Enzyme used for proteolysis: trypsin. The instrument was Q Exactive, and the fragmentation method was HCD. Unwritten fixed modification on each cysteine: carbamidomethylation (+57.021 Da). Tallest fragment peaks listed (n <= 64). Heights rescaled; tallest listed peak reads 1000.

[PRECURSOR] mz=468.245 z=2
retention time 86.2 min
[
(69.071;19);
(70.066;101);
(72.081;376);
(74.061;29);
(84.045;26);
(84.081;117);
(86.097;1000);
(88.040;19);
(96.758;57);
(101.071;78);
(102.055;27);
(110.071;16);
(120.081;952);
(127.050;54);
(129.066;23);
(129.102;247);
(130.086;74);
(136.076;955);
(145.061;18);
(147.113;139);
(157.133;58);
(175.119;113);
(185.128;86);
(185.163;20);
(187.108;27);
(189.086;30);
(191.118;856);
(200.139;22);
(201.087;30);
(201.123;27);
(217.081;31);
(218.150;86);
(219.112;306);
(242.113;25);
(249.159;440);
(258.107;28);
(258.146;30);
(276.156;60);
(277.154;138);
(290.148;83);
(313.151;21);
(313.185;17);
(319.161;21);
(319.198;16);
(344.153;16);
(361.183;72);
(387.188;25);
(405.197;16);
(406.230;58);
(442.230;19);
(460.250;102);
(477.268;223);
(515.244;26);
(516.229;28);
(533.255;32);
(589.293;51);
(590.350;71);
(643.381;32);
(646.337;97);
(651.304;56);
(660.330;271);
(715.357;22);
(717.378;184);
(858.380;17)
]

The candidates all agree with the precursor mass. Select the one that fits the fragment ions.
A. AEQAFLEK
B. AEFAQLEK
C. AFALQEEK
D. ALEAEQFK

C, sequence AFALQEEK.

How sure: near certain, 99%
Peak identities: Imm-E-H2O = 84.045; Imm-K-NH3 = 84.081; Imm-L/I = 86.097; Imm-Q = 101.071; Imm-E = 102.055; Imm-F = 120.081; y1-H2O = 129.102; y1-NH3 = 130.086; y1 = 147.113; internal AL-CO = 157.133; internal AL = 185.128; a2 = 191.118; b2 = 219.112; internal QE = 258.107; y2-H2O = 258.146; y2 = 276.156; b3 = 290.148; internal ALQ = 313.185; y3-H2O = 387.188; y3 = 405.197; internal ALQE = 442.230; y4-H2O = 515.244; y4-NH3 = 516.229; y4 = 533.255; y5 = 646.337; b6 = 660.330; y6 = 717.378